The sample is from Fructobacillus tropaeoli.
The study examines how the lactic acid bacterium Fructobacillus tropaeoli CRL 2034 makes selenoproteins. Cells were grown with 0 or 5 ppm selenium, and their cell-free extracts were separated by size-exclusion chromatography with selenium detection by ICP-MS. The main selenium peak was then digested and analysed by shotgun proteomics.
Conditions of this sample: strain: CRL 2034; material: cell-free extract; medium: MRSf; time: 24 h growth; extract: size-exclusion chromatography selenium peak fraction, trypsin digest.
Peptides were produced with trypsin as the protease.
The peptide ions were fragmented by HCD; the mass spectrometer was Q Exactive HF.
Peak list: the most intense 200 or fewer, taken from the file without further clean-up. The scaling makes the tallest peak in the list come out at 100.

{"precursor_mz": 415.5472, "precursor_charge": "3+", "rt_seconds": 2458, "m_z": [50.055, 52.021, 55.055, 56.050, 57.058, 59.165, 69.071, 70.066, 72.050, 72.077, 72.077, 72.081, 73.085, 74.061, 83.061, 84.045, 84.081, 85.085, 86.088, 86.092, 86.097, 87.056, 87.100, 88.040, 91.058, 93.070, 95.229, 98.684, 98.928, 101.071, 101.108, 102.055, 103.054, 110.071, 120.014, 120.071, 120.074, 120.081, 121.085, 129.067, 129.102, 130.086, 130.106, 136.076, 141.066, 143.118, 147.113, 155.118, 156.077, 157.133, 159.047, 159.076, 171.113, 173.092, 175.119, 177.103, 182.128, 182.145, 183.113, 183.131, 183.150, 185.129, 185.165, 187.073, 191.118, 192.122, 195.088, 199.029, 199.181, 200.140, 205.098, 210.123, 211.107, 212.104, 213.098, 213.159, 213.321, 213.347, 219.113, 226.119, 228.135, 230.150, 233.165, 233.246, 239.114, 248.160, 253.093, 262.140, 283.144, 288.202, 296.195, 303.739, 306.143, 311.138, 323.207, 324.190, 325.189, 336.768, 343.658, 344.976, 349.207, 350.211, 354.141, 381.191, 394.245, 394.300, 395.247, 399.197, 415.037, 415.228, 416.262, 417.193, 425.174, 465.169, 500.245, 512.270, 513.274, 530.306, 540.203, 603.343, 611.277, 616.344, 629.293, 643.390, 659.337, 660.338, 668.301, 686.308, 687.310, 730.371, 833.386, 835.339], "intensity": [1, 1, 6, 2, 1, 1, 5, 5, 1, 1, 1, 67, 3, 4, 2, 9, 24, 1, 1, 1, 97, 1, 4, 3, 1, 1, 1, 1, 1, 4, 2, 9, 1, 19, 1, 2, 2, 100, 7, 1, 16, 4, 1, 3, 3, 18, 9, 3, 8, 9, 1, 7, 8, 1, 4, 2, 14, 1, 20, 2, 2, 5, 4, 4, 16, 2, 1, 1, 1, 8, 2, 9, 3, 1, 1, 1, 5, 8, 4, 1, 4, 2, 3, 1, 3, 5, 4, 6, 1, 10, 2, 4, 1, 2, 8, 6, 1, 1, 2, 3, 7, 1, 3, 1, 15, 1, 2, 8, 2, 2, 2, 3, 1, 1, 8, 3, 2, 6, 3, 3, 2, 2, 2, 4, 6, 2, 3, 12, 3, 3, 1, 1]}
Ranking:
1. QVIAFGETHDK | 99%
Mods: none | Calculated mass: 1243.6197 Da | Bond coverage: 8 of 10 | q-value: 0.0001 | Protein's organism: Fructobacillus tropaeoli | Neutral mass: 1243.620 Da | Order not fixed by the main ion series: Q1-V2, I3-A4
Peaks accounted for: 72.081 Imm-V, 73.085 Imm-V 13C, 74.061 y1^2, 84.045 Imm-E-H2O, 84.081 Imm-K-NH3, 85.085 Imm-K-NH3 13C, 86.097 Imm-L/I, 87.100 Imm-L/I 13C, 88.040 Imm-D, 101.071 a1, 101.108 Imm-K, 102.055 Imm-E, 110.071 Imm-H, 120.081 Imm-F, 121.085 Imm-F 13C, 129.102 y1-H2O, 130.086 y1-NH3, 130.106 y1-H2O 13C, 147.113 y1, 157.133 int(IA-CO), 159.076 int(GE-CO), 177.103 int(FG-CO), 185.129 int(IA), 185.165 int(VI-CO), 187.073 int(GE), 191.118 int(AF-CO), 192.122 int(AF-CO) 13C, 200.140 a2, 205.098 int(FG), 210.123 b2-H2O, 211.107 b2-NH3, 213.159 int(VI), 219.113 int(AF), 228.135 b2, 239.114 int(TH), 253.093 int(HD), 262.140 y2, 306.143 y5-H2O^2, 323.207 b3-H2O, 324.190 b3-NH3, 343.658 y6^2, 354.141 int(THD), 381.191 y3-H2O, 394.245 b4-H2O, 395.247 b4-H2O 13C, 399.197 y3, 417.193 y7^2, 425.174 int(GETH), 500.245 y4, 611.277 y5-H2O, 616.344 b6, 629.293 y5, 668.301 y6-H2O, 686.308 y6, 687.310 y6 13C, 833.386 y7